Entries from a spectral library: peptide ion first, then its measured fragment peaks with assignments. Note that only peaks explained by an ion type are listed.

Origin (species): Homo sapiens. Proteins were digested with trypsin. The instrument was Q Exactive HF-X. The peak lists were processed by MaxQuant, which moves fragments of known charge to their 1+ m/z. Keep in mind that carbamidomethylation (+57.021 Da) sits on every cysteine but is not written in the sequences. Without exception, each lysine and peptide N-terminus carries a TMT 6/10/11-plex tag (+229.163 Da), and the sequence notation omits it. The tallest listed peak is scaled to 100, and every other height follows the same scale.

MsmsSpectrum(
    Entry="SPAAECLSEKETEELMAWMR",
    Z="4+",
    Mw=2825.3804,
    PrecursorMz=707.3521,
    peaks=[(102.055,43,"E immonium"),(104.053,13,"M immonium"),(133.043,53,"C(cam) immonium"),(159.092,29,"W immonium"),(175.120,45,"y1"),(230.171,94,"tag ion"),(289.133,18,"y2-17"),(306.160,13,"y2"),(317.203,42,"b1"),(485.295,83,"b3"),(492.240,21,"y3"),(528.336,17,"a4"),(556.331,100,"b4"),(563.278,39,"y4"),(574.342,15,"int SEK"),(657.379,13,"a5"),(685.374,92,"b5"),(694.318,43,"y5"),(807.405,29,"y6"),(845.404,38,"b6"),(936.447,22,"y7"),(1065.490,12,"y8"),(1166.536,13,"y9"),(1868.913,62,"y13"),(1890.958,12,"b13"),(1981.998,19,"y14"),(2019.999,22,"b14")]
)
Certainty: 0.99

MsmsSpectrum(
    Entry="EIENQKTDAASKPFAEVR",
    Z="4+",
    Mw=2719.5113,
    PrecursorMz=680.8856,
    peaks=[(158.093,3,"y1-17"),(175.119,16,"y1"),(230.171,21,"tag ion"),(257.161,3,"y2-17"),(274.188,33,"y2"),(331.219,3,"a1"),(359.214,8,"b1"),(472.298,4,"b2"),(600.854,3,"b6^2+"),(601.340,5,"b3"),(718.390,9,"y6"),(843.443,3,"b5"),(1162.678,3,"y8"),(1304.756,18,"y10"),(1416.777,19,"b8"),(1487.816,3,"b9"),(1520.829,4,"y12"),(1975.147,5,"a12"),(2003.143,15,"b12"),(2219.269,4,"a14"),(2247.265,6,"b14"),(2290.311,3,"a15"),(2318.302,7,"b15"),(2362.318,4,"y17"),(2419.350,7,"a16"),(2447.344,24,"b16"),(2720.524,100,"precursor")]
)
Certainty: 0.99

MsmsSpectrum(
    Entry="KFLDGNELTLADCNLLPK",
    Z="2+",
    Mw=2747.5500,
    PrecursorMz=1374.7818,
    peaks=[(230.171,31,"tag ion"),(275.081,3,"int CN"),(376.277,12,"y1"),(388.166,2,"int CNL"),(473.330,100,"y2"),(559.435,4,"a1"),(586.414,8,"y3"),(587.430,13,"b1"),(699.499,2,"y4"),(706.504,3,"a2"),(734.499,5,"b2"),(819.588,2,"a3"),(847.583,4,"b3"),(962.610,31,"b4"),(973.574,4,"y6"),(1133.675,4,"b6"),(1234.722,3,"a7"),(1262.718,12,"b7"),(1458.839,9,"b9-18"),(1476.851,14,"b9"),(1571.923,5,"b10-18"),(1589.934,8,"b10"),(1660.972,7,"b11"),(1757.981,2,"b12-18"),(1776.000,13,"b12"),(1908.036,2,"a13"),(1936.031,3,"b13"),(2033.057,2,"b14-17"),(2050.074,10,"b14"),(2163.157,5,"b15"),(2276.237,2,"b16"),(2748.563,10,"precursor")]
)
Certainty: 0.99